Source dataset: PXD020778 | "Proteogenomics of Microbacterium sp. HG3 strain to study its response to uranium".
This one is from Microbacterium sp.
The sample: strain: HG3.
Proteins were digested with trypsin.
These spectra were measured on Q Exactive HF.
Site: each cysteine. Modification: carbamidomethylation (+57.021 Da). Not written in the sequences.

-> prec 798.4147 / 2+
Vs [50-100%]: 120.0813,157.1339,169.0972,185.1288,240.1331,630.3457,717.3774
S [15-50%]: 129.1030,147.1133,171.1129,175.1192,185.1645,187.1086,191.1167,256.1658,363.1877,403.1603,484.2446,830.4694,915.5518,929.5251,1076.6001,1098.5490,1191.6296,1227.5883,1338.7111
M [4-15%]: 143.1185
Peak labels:
ion	m/z
y1 +K	147.1133
y3 +TD	363.1877
y6 +PGI	630.3457
y7 +S	717.3774
y8 +L	830.4694
y9 +V	929.5251
y10 +F	1076.6001
y11 +D	1191.6296
y12 +F	1338.7111
b2 +VS	187.1086
y1-18	129.1030
b2-18	169.0972
b3-18	240.1331
GI-28 internal	143.1185
GI internal	171.1129
PGITD internal	484.2446
immonium F	120.0813
Proposed peptide: VSAFDFVLSPGITDK [90%]
PTMs: none
Elemental formula: C74H114N16O23
Calculated mass: 1594.8243 Da
Share of listed intensity explained: 71%
Bond coverage: 10 of 14
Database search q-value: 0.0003
Neutral mass: 1594.815 Da
Residues the ladder does not order: V1-S2, P10-I12, T13-D14